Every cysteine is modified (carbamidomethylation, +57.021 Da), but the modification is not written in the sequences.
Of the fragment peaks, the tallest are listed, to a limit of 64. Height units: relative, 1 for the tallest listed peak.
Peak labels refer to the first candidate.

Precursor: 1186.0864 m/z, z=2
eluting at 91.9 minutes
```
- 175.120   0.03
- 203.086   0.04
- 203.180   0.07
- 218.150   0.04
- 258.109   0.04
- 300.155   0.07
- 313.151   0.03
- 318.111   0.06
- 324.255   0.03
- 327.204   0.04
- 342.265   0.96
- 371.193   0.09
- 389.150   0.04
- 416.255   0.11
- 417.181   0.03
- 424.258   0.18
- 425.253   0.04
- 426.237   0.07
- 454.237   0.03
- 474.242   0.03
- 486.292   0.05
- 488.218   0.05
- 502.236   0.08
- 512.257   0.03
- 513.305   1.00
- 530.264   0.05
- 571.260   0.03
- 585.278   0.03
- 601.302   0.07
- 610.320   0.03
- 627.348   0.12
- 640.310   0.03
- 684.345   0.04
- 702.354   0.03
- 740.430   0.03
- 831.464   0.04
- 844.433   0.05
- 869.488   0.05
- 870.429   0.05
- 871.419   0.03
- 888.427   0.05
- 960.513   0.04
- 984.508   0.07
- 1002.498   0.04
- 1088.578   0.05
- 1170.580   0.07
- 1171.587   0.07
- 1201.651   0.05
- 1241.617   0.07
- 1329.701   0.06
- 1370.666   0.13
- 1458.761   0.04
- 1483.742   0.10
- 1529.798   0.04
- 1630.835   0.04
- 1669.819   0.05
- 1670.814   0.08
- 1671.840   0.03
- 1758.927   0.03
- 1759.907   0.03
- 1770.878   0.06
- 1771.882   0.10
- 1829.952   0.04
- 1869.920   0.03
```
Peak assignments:
218.15 y2
416.26 y4
513.31 y5
627.35 y6
740.43 y7
869.49 y8
984.51 y9
1170.58 y10
1241.62 y11
1370.67 y12
1483.74 y13
1669.82 y14
1770.88 y15
1869.92 y16
300.16 b3
371.19 b4
502.24 b5
601.30 b6
702.35 b7
888.43 b8
610.32 y6-NH3
684.35 b7-H2O
870.43 b8-H2O
474.24 a5
203.09 int. AM
258.11 int. ADA
318.11 int. DAM
327.20 int. PTK
389.15 int. ADAM
417.18 int. DAMV
424.26 int. PPTK
530.26 int. TWIE
1171.59 y10 M+1
1670.81 y14 M+1
1771.88 y15 M+1
Leading candidate: LADAMVTWIEAWDELNPPTKA (prob. 99%)
Monoisotopic mass: 2370.1566 Da; Bonds covered: 16 of 20; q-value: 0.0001; From protein: UDP-arabinopyranose mutase 1 (RGP1, Q9SRT9); Position in protein: 337-357; Observed mass: 2370.158 Da

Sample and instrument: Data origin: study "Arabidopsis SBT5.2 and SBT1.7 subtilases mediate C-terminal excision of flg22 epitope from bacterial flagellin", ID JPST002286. Digestion was done with trypsin. Instrument used: Q Exactive. Fragmentation used: HCD.